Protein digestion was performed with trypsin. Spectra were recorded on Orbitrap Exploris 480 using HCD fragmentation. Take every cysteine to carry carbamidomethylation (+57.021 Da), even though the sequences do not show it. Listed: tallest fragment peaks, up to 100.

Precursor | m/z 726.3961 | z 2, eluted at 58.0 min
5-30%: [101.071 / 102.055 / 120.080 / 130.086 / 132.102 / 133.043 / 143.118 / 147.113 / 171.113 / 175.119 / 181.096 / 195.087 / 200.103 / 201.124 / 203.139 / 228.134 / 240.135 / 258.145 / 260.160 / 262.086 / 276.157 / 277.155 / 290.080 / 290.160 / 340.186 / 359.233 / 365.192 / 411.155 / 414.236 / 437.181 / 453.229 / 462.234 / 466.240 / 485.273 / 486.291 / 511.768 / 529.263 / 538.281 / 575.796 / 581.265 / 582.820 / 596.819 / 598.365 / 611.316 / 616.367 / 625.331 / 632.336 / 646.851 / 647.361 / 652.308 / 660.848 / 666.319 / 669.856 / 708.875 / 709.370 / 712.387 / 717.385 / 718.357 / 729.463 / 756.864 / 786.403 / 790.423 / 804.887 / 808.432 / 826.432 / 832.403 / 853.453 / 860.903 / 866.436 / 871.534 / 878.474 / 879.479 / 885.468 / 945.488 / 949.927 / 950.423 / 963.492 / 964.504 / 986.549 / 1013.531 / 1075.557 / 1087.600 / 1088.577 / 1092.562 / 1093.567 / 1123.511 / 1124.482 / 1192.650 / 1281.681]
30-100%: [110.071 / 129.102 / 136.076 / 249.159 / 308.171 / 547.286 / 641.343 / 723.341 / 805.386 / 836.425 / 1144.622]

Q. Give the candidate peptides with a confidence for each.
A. {"AVHGTN[+0.9840]AALKEVGAL": 0.99}

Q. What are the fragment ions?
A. [(641.34, "y13^2"), (110.07, "immonium H"), (308.17, "b3"), (836.43, "b9"), (547.29, "b11^2"), (723.34, "b8"), (1144.62, "y12"), (717.39, "p-18^2"), (596.82, "b12^2"), (660.85, "b14^2"), (632.34, "y13-18^2"), (616.37, "y6"), (290.16, "b3-18"), (652.31, "b7"), (538.28, "b11-18^2"), (625.33, "b13^2"), (581.27, "b6"), (1093.57, "b11"), (365.19, "b4"), (143.12, "a2"), (1075.56, "b11-18"), (203.14, "y2"), (195.09, "int(HG)"), (1087.60, "y11"), (258.15, "int(KE)"), (871.53, "y9"), (986.55, "y10"), (466.24, "b5"), (171.11, "b2"), (1281.68, "y13"), (132.10, "y1"), (359.23, "y4"), (228.13, "int(VGA)"), (240.14, "int(KE-18)"), (102.06, "immonium E"), (260.16, "y3"), (808.43, "a9"), (414.24, "int(KEVG)")]

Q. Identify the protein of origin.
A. Malate dehydrogenase (mdh, Q8A0W0, Bacteroides thetaiotaomicron), residues 299 to 313 (not unique: other genes encoding it, 2).

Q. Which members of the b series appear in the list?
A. b2, b3, b4, b5, b6, b7, b8, b9, b11, b12, b13 and b14.